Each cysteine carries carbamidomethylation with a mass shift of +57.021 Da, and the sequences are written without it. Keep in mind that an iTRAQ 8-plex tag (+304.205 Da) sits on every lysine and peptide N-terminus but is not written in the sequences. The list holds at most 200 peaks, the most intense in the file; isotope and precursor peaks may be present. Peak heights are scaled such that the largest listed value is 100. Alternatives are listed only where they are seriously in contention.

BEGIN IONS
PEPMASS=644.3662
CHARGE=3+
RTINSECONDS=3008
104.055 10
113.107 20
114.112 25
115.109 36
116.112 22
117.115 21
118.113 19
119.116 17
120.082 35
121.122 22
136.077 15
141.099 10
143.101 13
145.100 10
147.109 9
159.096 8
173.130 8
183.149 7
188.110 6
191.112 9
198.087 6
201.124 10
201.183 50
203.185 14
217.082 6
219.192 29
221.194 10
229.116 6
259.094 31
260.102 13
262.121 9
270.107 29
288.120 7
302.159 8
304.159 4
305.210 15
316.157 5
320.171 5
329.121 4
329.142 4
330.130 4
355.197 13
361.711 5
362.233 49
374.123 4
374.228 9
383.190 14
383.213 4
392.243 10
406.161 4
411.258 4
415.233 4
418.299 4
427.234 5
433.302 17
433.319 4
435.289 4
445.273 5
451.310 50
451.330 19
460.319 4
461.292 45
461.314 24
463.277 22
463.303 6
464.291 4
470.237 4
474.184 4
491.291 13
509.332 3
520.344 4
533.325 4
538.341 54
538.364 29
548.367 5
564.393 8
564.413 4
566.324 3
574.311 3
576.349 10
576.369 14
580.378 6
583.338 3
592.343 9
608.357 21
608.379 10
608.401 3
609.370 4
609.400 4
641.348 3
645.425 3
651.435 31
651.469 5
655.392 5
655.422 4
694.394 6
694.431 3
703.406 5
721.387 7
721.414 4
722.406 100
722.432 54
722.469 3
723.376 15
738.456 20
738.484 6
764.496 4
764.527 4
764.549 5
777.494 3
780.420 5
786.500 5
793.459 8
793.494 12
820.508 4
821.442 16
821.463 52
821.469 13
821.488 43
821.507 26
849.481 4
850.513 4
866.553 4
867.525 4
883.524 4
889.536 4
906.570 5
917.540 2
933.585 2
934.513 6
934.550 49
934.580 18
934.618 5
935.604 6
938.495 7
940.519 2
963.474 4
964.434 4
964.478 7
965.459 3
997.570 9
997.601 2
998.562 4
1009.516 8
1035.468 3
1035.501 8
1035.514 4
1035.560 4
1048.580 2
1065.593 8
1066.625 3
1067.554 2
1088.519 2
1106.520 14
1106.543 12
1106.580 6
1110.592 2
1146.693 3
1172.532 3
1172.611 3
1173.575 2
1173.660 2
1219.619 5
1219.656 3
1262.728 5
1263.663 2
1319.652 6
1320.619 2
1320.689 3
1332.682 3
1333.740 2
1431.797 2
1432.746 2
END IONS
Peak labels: 451.310 y1; 538.341 y2; 651.435 y3; 738.456 y4; 997.570 y6; 362.233 b1; 461.292 b2; 608.379 b3; 722.406 b4; 821.488 b5; 934.580 b6; 1065.593 b7; 520.344 y2-18; 849.481 y5-17; 917.540 b6-17; 1048.580 b7-17; 1263.663 b9-17; 433.302 a2; 580.378 a3; 906.570 a6; 104.055 M immonium; 305.210 cleaved tag; 113.107 reporter; 114.112 reporter; 115.109 reporter; 116.112 reporter; 117.115 reporter; 118.113 reporter; 119.116 reporter; 121.122 reporter
Putative peptide: GVFNVLMQSISK
Match confidence: almost certain
Matched intensity: 36%; Backbone bonds with an ion: 11 of 11; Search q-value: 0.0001; Residues the ladder does not order: none

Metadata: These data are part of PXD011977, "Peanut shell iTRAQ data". Species: Arachis hypogaea. Recorded for this sample: run type: fraction series; material: shell; extract: high-pH reversed-phase peptide fraction; itraq channels: mixed treatment conditions. The sample was digested using trypsin. Recorded on TripleTOF 5600.